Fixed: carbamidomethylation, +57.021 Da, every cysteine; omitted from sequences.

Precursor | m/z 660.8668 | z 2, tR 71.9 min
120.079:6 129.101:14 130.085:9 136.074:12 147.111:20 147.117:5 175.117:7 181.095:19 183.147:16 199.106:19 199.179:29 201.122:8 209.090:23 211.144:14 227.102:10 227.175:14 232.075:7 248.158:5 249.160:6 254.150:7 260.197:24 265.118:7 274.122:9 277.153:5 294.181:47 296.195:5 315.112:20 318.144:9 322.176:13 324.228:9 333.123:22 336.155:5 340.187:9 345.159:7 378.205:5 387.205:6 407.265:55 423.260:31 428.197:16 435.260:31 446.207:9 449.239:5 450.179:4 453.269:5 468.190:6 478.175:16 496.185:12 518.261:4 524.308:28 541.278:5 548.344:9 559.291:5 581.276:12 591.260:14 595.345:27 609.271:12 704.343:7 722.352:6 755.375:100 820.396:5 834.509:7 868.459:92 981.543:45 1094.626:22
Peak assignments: 147.111 (y1 +K), 260.197 (y2 +L), 423.260 (y3 +Y), 524.308 (y4 +T), 595.345 (y5 +A), 755.375 (y6 +C), 868.459 (y7 +L), 981.543 (y8 +L), 1094.626 (y9 +L), 227.102 (b2 +EP), 340.187 (b3 +L), 453.269 (b4 +L), 129.101 (y1-H2O), 130.085 (y1-NH3), 209.090 (b2-H2O), 322.176 (b3-H2O), 435.260 (b4-H2O), 548.344 (b5-H2O), 199.106 (a2), 183.147 (internal PL-CO), 199.179 (internal LL-CO), 211.144 (internal PL), 227.175 (internal LL), 232.075 (internal CA), 249.160 (internal YL-CO), 265.118 (internal TY), 274.122 (internal LC), 277.153 (internal YL), 315.112 (internal CAT-H2O), 318.144 (internal ATY-H2O), 324.228 (internal PLL), 333.123 (internal CAT), 336.155 (internal ATY), 345.159 (internal LCA), 378.205 (internal TYL), 387.205 (internal LLC), 446.207 (internal LCAT), 449.239 (internal ATYL), 496.185 (internal CATY), 136.074 (Imm-Y)
Assignment: EPLLLCATYLK
ID confidence: confident, 99%
PTMs: only the fixed ones | Formula: C61H101N13O17S | Calculated monoisotopic mass: 1319.7159 Da | Precursor error: +2.4 ppm | Bond coverage: 9 of 10 | Protein: Intraflagellar transport protein 122 homolog (IFT122, Q9HBG6) | Location: 806-816 | Order not fixed by the main ion series: E1-P2

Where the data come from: The sample was prepared from Homo sapiens. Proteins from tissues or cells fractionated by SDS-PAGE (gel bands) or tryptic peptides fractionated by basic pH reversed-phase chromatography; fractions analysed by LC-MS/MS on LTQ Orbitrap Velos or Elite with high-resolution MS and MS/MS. Experimental condition: clinical group: histologically normal; time: adult; material: testis; extract: basic reversed-phase peptide fractionation; method: basic reversed-phase fractionation, LTQ Orbitrap Elite; fraction: 19. The enzyme used for digestion was trypsin. Fragmentation used: HCD.